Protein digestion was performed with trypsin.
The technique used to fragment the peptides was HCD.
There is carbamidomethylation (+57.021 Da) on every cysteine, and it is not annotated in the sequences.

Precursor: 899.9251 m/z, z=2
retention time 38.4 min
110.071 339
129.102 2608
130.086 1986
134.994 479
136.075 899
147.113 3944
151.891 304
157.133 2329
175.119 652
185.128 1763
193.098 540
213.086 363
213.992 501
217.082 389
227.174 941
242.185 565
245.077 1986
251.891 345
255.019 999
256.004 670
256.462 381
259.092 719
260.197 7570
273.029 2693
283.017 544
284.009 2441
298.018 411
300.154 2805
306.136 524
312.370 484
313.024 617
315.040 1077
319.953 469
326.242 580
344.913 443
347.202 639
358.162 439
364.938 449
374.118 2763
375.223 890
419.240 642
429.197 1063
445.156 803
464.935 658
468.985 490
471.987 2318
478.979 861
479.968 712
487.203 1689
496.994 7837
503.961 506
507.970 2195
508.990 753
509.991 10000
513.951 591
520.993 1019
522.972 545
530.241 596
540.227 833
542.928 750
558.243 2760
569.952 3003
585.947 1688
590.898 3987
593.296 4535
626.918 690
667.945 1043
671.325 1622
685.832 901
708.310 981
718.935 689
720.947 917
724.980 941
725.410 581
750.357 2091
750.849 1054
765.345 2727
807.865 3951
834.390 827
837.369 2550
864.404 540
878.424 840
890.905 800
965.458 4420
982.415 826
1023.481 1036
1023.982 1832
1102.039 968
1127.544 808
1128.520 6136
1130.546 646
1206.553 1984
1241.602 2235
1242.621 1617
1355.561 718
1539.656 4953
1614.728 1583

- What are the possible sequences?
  {"ALDEELYKQ[+0.9840]DSMDLK": "99%"}

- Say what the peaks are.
  129.102 y1-H2O, 130.086 y1-NH3, 136.075 imm. Y, 147.113 y1, 157.133 a2, 185.128 b2, 217.082 internal-DE-CO, 242.185 y2-H2O, 245.077 internal-DE, 259.092 internal-EE, 260.197 y2, 300.154 b3, 358.162 internal-LDE, 374.118 internal-DEE, 375.223 y3, 429.197 b4, 487.203 internal-LDEE, 540.227 b5-H2O, 558.243 b5, 593.296 y5, 671.325 b6, 685.832 y11++, 750.357 y12++, 807.865 y13++, 834.390 b7, 837.369 y7, 864.404 y14++, 890.905 parent-H2O++, 965.458 y8, 1128.520 y9, 1206.553 b10, 1241.602 y10, 1539.656 b13, 1614.728 y13

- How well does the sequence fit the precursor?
  Theory gives m/z 899.9244; the error is then +0.8 ppm.

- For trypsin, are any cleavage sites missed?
  Count: 1. Location: after K8.